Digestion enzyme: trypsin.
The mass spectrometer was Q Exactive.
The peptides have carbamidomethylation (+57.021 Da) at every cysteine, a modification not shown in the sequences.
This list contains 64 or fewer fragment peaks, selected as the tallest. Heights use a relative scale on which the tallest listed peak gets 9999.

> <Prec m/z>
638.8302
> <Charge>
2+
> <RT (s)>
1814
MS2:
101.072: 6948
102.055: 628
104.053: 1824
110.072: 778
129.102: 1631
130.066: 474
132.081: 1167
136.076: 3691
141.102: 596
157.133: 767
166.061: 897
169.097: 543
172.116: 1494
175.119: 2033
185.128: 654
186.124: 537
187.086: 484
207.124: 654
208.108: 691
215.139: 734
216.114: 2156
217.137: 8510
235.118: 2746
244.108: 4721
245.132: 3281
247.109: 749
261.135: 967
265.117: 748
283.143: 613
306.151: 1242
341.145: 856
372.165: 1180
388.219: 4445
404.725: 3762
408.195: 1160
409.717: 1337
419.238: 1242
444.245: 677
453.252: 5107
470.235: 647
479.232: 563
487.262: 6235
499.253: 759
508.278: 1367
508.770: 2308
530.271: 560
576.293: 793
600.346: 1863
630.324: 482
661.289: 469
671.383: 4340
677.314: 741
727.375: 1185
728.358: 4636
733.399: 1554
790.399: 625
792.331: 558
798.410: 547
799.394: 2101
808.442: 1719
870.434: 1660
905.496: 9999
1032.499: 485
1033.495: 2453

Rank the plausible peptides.
- GWQPHAIPGGTR, probability 0.99

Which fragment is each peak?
{"immonium Q": 101.072, "immonium H": 110.072, "AI-CO internal": 157.133, "y1": 175.119, "AI internal": 185.128, "PH-CO internal": 207.124, "a2": 216.114, "PH internal": 235.118, "b2": 244.108, "b3": 372.165, "y8(2+)": 404.725, "PHAI internal": 419.238, "y9-H2O(2+)": 444.245, "y9(2+)": 453.252, "y5-NH3": 470.235, "y5": 487.262, "y10-H2O(2+)": 508.278, "y10-NH3(2+)": 508.770, "y6": 600.346, "prec-NH3(2+)": 630.324, "y7": 671.383, "b6": 677.314, "b7": 790.399, "y8": 808.442, "b8-NH3": 870.434, "y9": 905.496}

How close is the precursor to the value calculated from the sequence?
Error in ppm: -1.1 (calculated m/z 638.8309).

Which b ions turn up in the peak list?
b2, b3, b6 and b7.

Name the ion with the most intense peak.
The annotation at m/z 905.496 is y9, which stands for the last 9 residues (PHAIPGGTR), charge 1+.

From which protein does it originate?
Phospho-2-dehydro-3-deoxyheptonate aldolase (aroF, Q1CZH7), residues 25 to 36.